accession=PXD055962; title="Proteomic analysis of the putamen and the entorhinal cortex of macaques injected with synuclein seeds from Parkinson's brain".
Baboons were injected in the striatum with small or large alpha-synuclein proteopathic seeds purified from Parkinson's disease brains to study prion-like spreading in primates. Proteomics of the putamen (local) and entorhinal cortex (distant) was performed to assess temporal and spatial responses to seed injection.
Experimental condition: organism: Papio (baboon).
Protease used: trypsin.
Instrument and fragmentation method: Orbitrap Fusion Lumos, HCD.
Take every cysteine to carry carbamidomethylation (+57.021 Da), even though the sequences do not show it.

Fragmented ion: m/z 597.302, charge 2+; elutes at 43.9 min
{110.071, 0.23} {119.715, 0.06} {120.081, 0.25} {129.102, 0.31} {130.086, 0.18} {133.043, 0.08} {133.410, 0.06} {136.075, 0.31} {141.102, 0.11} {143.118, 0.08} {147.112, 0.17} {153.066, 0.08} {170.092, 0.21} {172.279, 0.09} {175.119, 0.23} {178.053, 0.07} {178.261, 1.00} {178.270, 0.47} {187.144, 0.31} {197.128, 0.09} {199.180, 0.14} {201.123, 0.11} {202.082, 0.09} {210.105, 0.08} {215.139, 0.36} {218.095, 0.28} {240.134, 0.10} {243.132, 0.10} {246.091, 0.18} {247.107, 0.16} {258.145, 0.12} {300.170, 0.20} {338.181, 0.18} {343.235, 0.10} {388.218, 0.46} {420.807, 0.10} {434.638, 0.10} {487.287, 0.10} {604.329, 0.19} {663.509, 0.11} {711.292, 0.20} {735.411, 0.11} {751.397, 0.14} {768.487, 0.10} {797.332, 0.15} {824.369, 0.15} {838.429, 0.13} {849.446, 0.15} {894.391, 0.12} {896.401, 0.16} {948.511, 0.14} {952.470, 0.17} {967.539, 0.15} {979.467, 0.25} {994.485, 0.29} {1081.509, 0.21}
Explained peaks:
mz,ion
147.112,y_1
388.218,y_4
487.287,y_5
849.446,y_8
948.511,y_9
246.091,b_2
129.102,y_1-H2O
130.086,y_1-NH3
218.095,a_2
120.081,immonium F
Matches:
#1 NMVNTFVPSGK, probability 0.99
Mods: none
Formula: C52H84N14O16S
Backbone bonds with an ion: 5 of 10
Precursor neutral mass: 1192.589 Da